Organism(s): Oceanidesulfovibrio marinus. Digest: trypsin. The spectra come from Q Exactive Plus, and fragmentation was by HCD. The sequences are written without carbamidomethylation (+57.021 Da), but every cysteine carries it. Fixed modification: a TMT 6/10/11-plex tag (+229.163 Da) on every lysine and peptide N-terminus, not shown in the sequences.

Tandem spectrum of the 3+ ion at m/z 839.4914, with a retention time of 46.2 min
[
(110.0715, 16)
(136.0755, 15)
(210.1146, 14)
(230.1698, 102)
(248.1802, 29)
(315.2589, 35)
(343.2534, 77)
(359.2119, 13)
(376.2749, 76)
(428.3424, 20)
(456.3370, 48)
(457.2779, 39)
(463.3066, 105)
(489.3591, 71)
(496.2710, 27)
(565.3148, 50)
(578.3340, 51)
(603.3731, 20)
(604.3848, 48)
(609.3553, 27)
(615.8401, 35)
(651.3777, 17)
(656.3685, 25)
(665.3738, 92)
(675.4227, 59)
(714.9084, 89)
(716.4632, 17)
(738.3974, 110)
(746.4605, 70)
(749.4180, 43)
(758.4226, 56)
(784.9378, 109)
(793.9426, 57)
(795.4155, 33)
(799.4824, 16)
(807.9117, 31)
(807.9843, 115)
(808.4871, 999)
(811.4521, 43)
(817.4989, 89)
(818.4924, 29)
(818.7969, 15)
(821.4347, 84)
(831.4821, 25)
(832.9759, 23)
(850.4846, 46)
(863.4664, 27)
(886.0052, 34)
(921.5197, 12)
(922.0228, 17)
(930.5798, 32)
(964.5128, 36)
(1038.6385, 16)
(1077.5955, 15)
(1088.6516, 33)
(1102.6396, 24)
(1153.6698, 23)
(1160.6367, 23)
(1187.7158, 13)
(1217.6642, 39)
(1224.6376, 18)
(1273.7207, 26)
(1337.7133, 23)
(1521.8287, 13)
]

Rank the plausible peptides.
KNPDTDTVVSALAAADLK (near certain)

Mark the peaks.
230.1698 → intact tag
376.2749 → y1
457.2779 → b4(2+)
489.3591 → y2
565.3148 → b6(2+)
604.3848 → y3
615.8401 → b7(2+)
656.3685 → b8-H2O(2+)
665.3738 → b8(2+)
675.4227 → y4
714.9084 → b9(2+)
746.4605 → y5
749.4180 → b10-H2O(2+)
758.4226 → b10(2+)
784.9378 → b11-H2O(2+)
793.9426 → b11(2+)
799.4824 → y6-H2O
817.4989 → y6
850.4846 → b12(2+)
886.0052 → b13(2+)
921.5197 → b14(2+)
922.0228 → b14(2+) M+1
930.5798 → y7
1088.6516 → y9
1187.7158 → y10

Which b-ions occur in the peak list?
b4, b6, b7, b8, b9, b10, b11, b12, b13 and b14.

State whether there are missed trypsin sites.
It contains 1, located after K1.

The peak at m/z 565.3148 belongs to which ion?
m/z 565.3148 is b6(2+): the first 6 residues (KNPDTD), charge 2+.